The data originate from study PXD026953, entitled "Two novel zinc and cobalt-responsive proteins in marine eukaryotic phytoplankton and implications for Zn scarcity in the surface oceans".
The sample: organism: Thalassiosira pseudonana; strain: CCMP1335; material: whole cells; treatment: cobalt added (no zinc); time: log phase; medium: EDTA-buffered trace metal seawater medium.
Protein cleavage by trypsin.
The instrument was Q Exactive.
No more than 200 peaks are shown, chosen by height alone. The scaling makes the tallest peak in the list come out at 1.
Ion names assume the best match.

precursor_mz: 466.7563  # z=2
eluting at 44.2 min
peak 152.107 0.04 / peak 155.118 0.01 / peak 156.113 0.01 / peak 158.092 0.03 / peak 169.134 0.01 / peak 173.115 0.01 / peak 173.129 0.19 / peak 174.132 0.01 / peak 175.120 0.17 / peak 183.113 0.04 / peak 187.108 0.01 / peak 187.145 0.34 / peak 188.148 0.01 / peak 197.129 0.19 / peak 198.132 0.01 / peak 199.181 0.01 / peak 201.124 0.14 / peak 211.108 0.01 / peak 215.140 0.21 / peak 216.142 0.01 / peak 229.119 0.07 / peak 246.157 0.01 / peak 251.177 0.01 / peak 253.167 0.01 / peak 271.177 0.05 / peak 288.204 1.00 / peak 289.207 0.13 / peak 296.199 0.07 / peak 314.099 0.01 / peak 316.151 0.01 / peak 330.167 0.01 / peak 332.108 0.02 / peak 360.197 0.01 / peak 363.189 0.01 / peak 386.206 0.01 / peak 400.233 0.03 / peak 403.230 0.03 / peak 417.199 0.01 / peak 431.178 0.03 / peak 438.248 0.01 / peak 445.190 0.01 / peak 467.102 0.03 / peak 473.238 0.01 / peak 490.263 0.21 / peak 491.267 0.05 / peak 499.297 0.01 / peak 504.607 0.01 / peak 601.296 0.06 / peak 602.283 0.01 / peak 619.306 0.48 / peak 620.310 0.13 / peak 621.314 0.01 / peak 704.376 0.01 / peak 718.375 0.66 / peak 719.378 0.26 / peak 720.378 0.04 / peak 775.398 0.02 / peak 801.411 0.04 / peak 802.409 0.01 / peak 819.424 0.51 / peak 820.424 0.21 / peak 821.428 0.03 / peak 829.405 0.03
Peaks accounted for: y1-NH3 = 158.09, internal-TV-CO = 173.13, internal-TV-CO isotope = 174.13, y1 = 175.12, internal-TV-H2O = 183.11, a2 = 187.15, a2 isotope = 188.15, b2-H2O = 197.13, b2-H2O isotope = 198.13, internal-TV = 201.12, internal-VE-H2O = 211.11, b2 = 215.14, b2 isotope = 216.14, internal-VE = 229.12, y2-NH3 = 271.18, y2 = 288.20, y2 isotope = 289.21, b3-H2O = 296.20, internal-ESD-H2O = 314.10, internal-VES = 316.15, internal-TVE = 330.17, internal-ESD = 332.11, y3-NH3 = 386.21, y3 = 403.23, internal-TVES = 417.20, internal-VESD = 431.18, y4-NH3 = 473.24, y4 = 490.26, y4 isotope = 491.27, y5-H2O = 601.30, y5-NH3 = 602.28, y5 = 619.31, y5 isotope = 620.31, y5 2nd isotope = 621.31, y6 = 718.38, y6 isotope = 719.38, y6 2nd isotope = 720.38, y7-H2O = 801.41, y7-H2O isotope = 802.41, y7 = 819.42, y7 isotope = 820.42, y7 2nd isotope = 821.43
Sequence: ITVESDIR, near certain, 99%
PTMs: none
Theoretical neutral mass: 931.4975 Da
Matched intensity: 95%
Protein match: ABC transporter (THAPSDRAFT_27557, B8BYH1)
Precursor neutral mass: 931.498 Da